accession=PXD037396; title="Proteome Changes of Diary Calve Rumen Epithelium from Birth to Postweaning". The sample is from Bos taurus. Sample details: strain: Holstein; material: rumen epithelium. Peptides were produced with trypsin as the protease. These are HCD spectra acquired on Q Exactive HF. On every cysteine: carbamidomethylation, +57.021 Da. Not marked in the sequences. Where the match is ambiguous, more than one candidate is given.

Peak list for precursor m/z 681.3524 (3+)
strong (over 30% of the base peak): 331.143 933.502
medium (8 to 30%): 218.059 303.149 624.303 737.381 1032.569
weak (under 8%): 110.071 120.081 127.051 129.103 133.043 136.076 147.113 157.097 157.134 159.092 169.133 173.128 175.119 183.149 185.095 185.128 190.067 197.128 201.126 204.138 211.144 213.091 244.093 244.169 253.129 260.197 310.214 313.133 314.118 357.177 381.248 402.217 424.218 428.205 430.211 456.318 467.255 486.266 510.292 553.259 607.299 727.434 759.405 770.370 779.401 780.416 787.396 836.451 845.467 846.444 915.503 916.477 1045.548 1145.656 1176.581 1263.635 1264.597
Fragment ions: y1 147.113 | y2 260.197 | y4 456.318 | y7 727.434 | y11 1263.635 | b2 157.097 | b8 779.401 | a2 129.103 | imm(H) 110.071 | imm(F) 120.081 | imm(C(cam)) 133.043
Proposed peptides:
#1 VGADLSHVFCTQEAAPVIK: 90%
Elemental formula: C90H144N24O28S
Bond coverage: 6 of 18
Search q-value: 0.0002
Neutral mass: 2041.035 Da